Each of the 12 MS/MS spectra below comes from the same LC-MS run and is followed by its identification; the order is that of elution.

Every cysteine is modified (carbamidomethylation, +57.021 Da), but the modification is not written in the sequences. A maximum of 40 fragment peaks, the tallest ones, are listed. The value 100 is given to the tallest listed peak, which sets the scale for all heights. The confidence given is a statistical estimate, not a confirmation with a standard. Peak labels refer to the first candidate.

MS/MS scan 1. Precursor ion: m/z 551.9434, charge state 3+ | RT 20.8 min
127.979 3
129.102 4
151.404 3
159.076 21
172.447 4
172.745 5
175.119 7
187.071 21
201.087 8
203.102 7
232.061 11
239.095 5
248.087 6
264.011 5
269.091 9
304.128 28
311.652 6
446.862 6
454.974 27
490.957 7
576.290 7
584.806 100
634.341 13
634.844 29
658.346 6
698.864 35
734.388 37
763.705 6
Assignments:
- 175.119: y1 +R
- 658.346: y5
- 584.806: y9 2+
- 634.341: y10 2+ +V
- 698.864: y11 2+ +E
- 734.388: y12 2+ +A
- 187.071: b2 +DA
- 576.290: y9-NH3 2+
- 159.076: a2
- 201.087: int(AE)
Best candidate: DAAEVPQREPEKER
Reliability: highly likely
Mods: none
Protein match: Protein OS-9 (OS9, Q13438)
Species: Homo sapiens
Stretches of unproven order: D1-A2, P6-E9, P10-E13

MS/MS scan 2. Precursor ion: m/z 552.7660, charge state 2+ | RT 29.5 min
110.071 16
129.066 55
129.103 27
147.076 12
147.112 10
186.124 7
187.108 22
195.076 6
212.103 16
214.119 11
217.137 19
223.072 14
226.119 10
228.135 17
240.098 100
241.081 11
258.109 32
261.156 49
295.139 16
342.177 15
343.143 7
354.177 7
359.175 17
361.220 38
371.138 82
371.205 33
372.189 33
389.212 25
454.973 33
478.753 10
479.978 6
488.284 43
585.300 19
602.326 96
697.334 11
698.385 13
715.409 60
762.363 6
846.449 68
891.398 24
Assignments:
- 147.112: y1 +K
- 261.156: y2 +N
- 389.212: y3 +Q
- 488.284: y4 +V
- 602.326: y5 +N
- 715.409: y6 +L
- 846.449: y7 +M
- 258.109: b2 +EQ
- 129.103: y1-H2O
- 371.205: y3-H2O
- 372.189: y3-NH3
- 585.300: y5-NH3
- 698.385: y6-NH3
- 240.098: b2-H2O
- 241.081: b2-NH3
- 371.138: b3-H2O
- 697.334: b6-H2O
- 186.124: int(NV-CO)
- 214.119: int(NV)
- 228.135: int(LN)
- 342.177: int(NVQ)
- 359.175: int(MLN)
Best candidate: EQMLNVQNK at M+1
Reliability: highly likely
Mods: none
Stretches of unproven order: E1-Q2

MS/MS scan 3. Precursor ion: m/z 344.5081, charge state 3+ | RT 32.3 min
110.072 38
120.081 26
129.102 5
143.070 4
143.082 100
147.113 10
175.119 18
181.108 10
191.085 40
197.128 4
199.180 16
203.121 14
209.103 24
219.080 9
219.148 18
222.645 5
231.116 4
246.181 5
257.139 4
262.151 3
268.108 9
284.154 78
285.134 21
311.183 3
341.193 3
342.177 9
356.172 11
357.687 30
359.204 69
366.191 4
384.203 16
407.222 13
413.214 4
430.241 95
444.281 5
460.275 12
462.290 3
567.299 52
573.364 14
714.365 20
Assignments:
- 175.119: y1 +R
- 262.151: y2 +S
- 359.204: y3 +P
- 430.241: y4 +A
- 567.299: y5 +H
- 284.154: y5 2+
- 714.365: y6 +F
- 357.687: y6 2+
- 407.222: y7 2+ +V
- 219.080: b2 +SM
- 341.193: y3-H2O
- 342.177: y3-NH3
- 413.214: y4-NH3
- 191.085: a2
- 181.108: int(HA-CO)
- 203.121: int(MV-CO)
- 209.103: int(HA)
- 231.116: int(MV)
- 257.139: int(FH-CO)
- 285.134: int(FH)
- 356.172: int(FHA)
- 384.203: int(VFH)
- 110.072: immonium H
- 120.081: immonium F
Best candidate: SMVFHAPSR
Reliability: almost certain
Mods: none
Protein match: Multiple epidermal growth factor-like domains protein 8 (MEGF8, Q7Z7M0)
Species: Homo sapiens
Stretches of unproven order: S1-M2

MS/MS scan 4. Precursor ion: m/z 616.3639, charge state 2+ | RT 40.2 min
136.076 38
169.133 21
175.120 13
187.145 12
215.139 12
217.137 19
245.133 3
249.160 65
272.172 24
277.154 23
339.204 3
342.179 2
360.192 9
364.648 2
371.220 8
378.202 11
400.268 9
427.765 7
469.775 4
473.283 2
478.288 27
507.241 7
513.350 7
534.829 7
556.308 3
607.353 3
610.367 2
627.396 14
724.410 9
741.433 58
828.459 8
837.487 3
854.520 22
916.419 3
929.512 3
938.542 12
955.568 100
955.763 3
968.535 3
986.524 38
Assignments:
- 175.120: y1 +R
- 272.172: y2 +P
- 400.268: y3 +K
- 513.350: y4 +L
- 627.396: y5 +N
- 741.433: y6 +N
- 371.220: y6 2+
- 854.520: y7 +I
- 427.765: y7 2+
- 955.568: y8 +T
- 478.288: y8 2+
- 534.829: y9 2+ +I
- 277.154: b2 +YI
- 378.202: b3 +T
- 610.367: y5-NH3
- 724.410: y6-NH3
- 837.487: y7-NH3
- 938.542: y8-NH3
- 469.775: y8-NH3 2+
- 360.192: b3-H2O
- 249.160: a2
- 607.353: prec-H2O 2+
- 187.145: int(IT-CO)
- 215.139: int(IT)
- 342.179: int(INN)
- 136.076: immonium Y
Best candidate: YITINNLKPR
Reliability: almost certain
Mods: none
Protein match: Pregnancy-specific beta-1-glycoprotein 8 (PSG8, Q9UQ74)
Species: Homo sapiens
Stretches of unproven order: none

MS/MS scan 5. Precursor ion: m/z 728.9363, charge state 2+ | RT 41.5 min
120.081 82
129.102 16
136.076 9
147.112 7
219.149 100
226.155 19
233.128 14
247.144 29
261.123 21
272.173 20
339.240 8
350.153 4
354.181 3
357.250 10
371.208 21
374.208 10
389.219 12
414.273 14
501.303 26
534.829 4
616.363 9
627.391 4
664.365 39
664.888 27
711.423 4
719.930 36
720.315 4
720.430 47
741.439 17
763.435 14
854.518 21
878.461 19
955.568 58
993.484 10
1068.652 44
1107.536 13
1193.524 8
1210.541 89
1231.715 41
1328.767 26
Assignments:
- 272.173: y2 +PR
- 627.391: y5 +NLK
- 741.439: y6 +N
- 854.518: y7 +I
- 955.568: y8 +T
- 1068.652: y9 +I
- 534.829: y9 2+
- 1231.715: y10 +Y
- 616.363: y10 2+
- 1328.767: y11 +P
- 664.888: y11 2+
- 226.155: b2 +KP
- 389.219: b3 +Y
- 371.208: b3-H2O
- 719.930: prec-H2O 2+
- 720.430: prec-NH3 2+
- 233.128: int(PY-CO)
- 261.123: int(PY)
- 339.240: int(LKP)
- 374.208: int(PYI)
- 136.076: immonium Y
Best candidate: KPYITINNLKPR
Reliability: almost certain
Mods: none
Protein match: Pregnancy-specific beta-1-glycoprotein 8 (PSG8, Q9UQ74)
Species: Homo sapiens
Stretches of unproven order: N8-K10, P11-R12

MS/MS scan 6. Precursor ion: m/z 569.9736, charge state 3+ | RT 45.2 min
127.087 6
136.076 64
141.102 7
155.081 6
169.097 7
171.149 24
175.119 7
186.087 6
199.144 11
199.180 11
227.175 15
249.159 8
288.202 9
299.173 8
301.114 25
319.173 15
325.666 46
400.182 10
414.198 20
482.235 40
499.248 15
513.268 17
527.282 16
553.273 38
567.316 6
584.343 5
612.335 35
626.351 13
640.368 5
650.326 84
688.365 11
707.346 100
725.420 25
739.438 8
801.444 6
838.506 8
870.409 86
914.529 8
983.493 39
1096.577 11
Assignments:
- 175.119: y1 +R
- 319.173: y3 +SG
- 482.235: y4 +Y
- 553.273: y5 +A
- 650.326: y6 +P
- 325.666: y6 2+
- 707.346: y7 +G
- 870.409: y8 +Y
- 983.493: y9 +I
- 1096.577: y10 +I
- 199.144: b2 +VV
- 499.248: b5 +DGQ
- 612.335: b6 +I
- 725.420: b7 +I
- 838.506: b8 +I
- 171.149: a2
- 584.343: a6
- 127.087: int(GP-CO)
- 141.102: int(PA-CO)
- 155.081: int(GP)
- 169.097: int(PA)
- 186.087: int(GQ)
- 199.180: int(II-CO)
- 227.175: int(II)
- 299.173: int(GQI)
- 301.114: int(DGQ)
- 400.182: int(VDGQ)
- 414.198: int(DGQI)
- 136.076: immonium Y
Best candidate: VVDGQIIIYGPAYSGR
Reliability: almost certain
Mods: none
Stretches of unproven order: D3-Q5, S14-G15

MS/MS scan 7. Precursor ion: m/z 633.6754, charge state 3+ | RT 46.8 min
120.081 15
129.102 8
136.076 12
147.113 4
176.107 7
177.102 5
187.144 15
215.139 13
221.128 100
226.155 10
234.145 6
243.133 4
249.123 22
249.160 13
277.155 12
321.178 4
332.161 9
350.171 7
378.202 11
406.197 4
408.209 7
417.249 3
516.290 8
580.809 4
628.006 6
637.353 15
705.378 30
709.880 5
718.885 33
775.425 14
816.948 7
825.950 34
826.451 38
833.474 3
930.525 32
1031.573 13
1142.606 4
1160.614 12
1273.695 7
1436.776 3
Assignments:
- 147.113: y1 +K
- 234.145: y2 +S
- 321.178: y3 +S
- 408.209: y4 +S
- 705.378: y7 +PSI
- 833.474: y8 +K
- 930.525: y9 +P
- 1031.573: y10 +T
- 516.290: y10 2+
- 1160.614: y11 +E
- 580.809: y11 2+
- 1273.695: y12 +L
- 637.353: y12 2+
- 718.885: y13 2+ +Y
- 775.425: y14 2+ +L
- 825.950: y15 2+ +T
- 249.123: b2 +TF
- 350.171: b3 +T
- 129.102: y1-H2O
- 1142.606: y11-H2O
- 709.880: y13-H2O 2+
- 816.948: y15-H2O 2+
- 332.161: b3-H2O
- 221.128: a2
- 187.144: int(TL-CO)
- 215.139: int(TL)
- 226.155: int(PK)
- 243.133: int(LE)
- 249.160: int(LY-CO)
- 277.155: int(LY)
- 378.202: int(TLY)
- 406.197: int(YLE)
- 120.081: immonium F
- 136.076: immonium Y
- 826.451: y15 2+ iso1
Best candidate: TFTLYLETPKPSISSSK
Reliability: almost certain
Mods: none
Protein match: Pregnancy-specific beta-1-glycoprotein 8 (PSG8, Q9UQ74)
Species: Homo sapiens
Stretches of unproven order: T1-F2, P11-I13

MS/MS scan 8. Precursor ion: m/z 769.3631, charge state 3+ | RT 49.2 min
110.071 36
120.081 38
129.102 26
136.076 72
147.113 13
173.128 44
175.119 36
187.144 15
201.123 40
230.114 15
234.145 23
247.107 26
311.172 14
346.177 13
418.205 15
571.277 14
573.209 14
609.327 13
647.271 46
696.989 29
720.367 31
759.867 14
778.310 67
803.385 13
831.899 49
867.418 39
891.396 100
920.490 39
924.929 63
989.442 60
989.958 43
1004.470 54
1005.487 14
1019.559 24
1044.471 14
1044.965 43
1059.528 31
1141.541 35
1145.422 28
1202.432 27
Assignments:
- 175.119: y1 +R
- 418.205: y3 +EN
- 647.271: y6 +GGD
- 778.310: y7 +M
- 891.396: y8 +I
- 1004.470: y9 +I
- 1141.541: y10 +H
- 571.277: y10 2+
- 759.867: y13 2+ +YTL
- 803.385: y14 2+ +S
- 831.899: y15 2+ +G
- 867.418: y16 2+ +A
- 924.929: y17 2+ +D
- 989.442: y18 2+ +E
- 201.123: b2 +VT
- 1044.471: y19-H2O 2+
- 1044.965: y19-NH3 2+
- 311.172: b3-H2O
- 173.128: a2
- 230.114: int(TQ)
- 110.071: immonium H
- 136.076: immonium Y
Best candidate: VTQEDAGSYTLHIIMGGDENR
Reliability: almost certain
Mods: none
Protein match: Pregnancy-specific beta-1-glycoprotein 8 (PSG8, Q9UQ74)
Species: Homo sapiens
Stretches of unproven order: V1-T2, Y9-L11, G16-D18, E19-N20

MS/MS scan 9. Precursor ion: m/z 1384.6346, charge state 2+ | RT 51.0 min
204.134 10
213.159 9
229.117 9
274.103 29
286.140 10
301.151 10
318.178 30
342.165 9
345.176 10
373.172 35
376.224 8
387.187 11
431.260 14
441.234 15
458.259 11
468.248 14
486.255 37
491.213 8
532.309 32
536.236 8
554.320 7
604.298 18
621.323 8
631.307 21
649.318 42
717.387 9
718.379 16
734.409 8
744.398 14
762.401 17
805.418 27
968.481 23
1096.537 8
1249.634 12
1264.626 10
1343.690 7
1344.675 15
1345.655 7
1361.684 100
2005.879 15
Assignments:
- 204.134: y2 +GK
- 318.178: y3 +N
- 431.260: y4 +I
- 532.309: y5 +T
- 718.379: y6 +W
- 805.418: y7 +S
- 968.481: y8 +Y
- 1096.537: y9 +Q
- 1264.626: y11 +PA
- 1361.684: y12 +P
- 301.151: y3-NH3
- 1343.690: y12-H2O
- 229.117: int(LD)
Best candidate: (ac)-ENLDLSCFANSNPPAQYSWTINGK
Reliability: highly likely
Mods: acetylation on the N-terminus
Protein match: Pregnancy-specific beta-1-glycoprotein 11 (PSG11, Q9UQ72)
Species: Homo sapiens
Stretches of unproven order: E1-N12, P14-A15, G23-K24

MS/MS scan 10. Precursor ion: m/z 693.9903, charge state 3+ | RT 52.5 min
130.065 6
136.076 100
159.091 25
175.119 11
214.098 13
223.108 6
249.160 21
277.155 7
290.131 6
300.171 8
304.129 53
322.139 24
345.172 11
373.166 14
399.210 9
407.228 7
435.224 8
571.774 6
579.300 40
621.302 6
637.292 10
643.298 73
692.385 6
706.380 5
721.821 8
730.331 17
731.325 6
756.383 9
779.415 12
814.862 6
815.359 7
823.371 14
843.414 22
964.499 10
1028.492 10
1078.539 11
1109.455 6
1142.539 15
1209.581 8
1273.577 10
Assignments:
- 175.119: y1 +R
- 399.210: y3 +SH
- 643.298: y5 +PM(ox)
- 756.383: y6 +L
- 843.414: y7 +S
- 1028.492: y9 +GQ
- 1142.539: y10 +N
- 571.774: y10 2+
- 1273.577: y11 +M
- 637.292: y11 2+
- 730.331: y12 2+ +W
- 823.371: y13 2+ +W
- 322.139: b3 +ASY
- 435.224: b4 +L
- 621.302: b5 +W
- 579.300: y5-CH4SO
- 692.385: y6-CH4SO
- 779.415: y7-CH4SO
- 964.499: y9-CH4SO
- 1078.539: y10-CH4SO
- 1209.581: y11-CH4SO
- 721.821: y12-NH3 2+
- 814.862: y13-NH3 2+
- 304.129: b3-H2O
- 407.228: a4
- 249.160: int(YL-CO)
- 277.155: int(YL)
- 300.171: int(LW)
- 345.172: int(WW-CO)
- 373.166: int(WW)
- 136.076: immonium Y
- 159.091: immonium W
- 815.359: y13-NH3 2+ iso1
Best candidate: ASYLWWMNGQSLPM(ox)SHR
Reliability: almost certain
Mods: oxidation on M14
Protein match: Pregnancy-specific beta-1-glycoprotein 8 (PSG8, Q9UQ74)
Species: Homo sapiens
Stretches of unproven order: A1-Y3, G9-Q10, P13-M14, S15-H16

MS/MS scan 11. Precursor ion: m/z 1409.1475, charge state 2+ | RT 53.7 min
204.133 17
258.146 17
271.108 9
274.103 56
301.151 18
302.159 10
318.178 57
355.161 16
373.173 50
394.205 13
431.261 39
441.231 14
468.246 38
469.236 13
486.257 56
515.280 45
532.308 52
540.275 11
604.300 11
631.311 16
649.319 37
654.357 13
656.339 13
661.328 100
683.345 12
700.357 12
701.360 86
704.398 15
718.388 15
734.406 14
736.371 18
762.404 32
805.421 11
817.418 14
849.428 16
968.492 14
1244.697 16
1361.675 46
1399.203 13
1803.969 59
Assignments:
- 204.133: y2 +GK
- 318.178: y3 +N
- 431.261: y4 +I
- 532.308: y5 +T
- 718.388: y6 +W
- 805.421: y7 +S
- 968.492: y8 +Y
- 1361.675: y12
- 301.151: y3-NH3
- 515.280: y5-NH3
- 701.360: y6-NH3
- 274.103: int(ADS)
- 394.205: int(PPAQ)
Best candidate: (carb)-QNLYLSCFADSNPPAQYSWTINGK
Reliability: highly likely
Mods: carbamylation on the N-terminus
Protein match: Pregnancy-specific beta-1-glycoprotein 7 (PSG7, Q13046)
Species: Homo sapiens
Stretches of unproven order: Q1-N12, P13-Q16, G23-K24

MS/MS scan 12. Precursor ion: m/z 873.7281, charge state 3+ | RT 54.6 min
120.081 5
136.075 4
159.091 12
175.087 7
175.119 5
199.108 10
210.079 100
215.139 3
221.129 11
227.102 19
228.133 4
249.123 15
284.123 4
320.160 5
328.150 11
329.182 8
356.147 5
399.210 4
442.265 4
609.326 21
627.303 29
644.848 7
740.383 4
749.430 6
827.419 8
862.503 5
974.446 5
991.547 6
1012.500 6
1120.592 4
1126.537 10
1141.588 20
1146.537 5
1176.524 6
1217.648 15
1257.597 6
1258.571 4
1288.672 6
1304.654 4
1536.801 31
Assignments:
- 175.119: y1 +R
- 399.210: y3 +SH
- 627.303: y5 +PM
- 740.383: y6 +L
- 827.419: y7 +S
- 1012.500: y9 +GQ
- 1126.537: y10 +N
- 227.102: b2 +PE
- 328.150: b3 +T
- 974.446: b9
- 199.108: a2
- 284.123: int(PDA)
- 329.182: int(QSL)
- 136.075: immonium Y
- 159.091: immonium W
Best candidate: PETPDASYLWWM(ox)NGQSLPMSHR
Reliability: highly likely
Mods: oxidation on M12
Protein match: Pregnancy-specific beta-1-glycoprotein 8 (PSG8, Q9UQ74)
Species: Homo sapiens
Stretches of unproven order: P1-E2, P4-L9, W10-M12, G14-Q15, P18-M19, S20-H21

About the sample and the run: The sample under study is from Homo sapiens. Precursor fragmentation: HCD.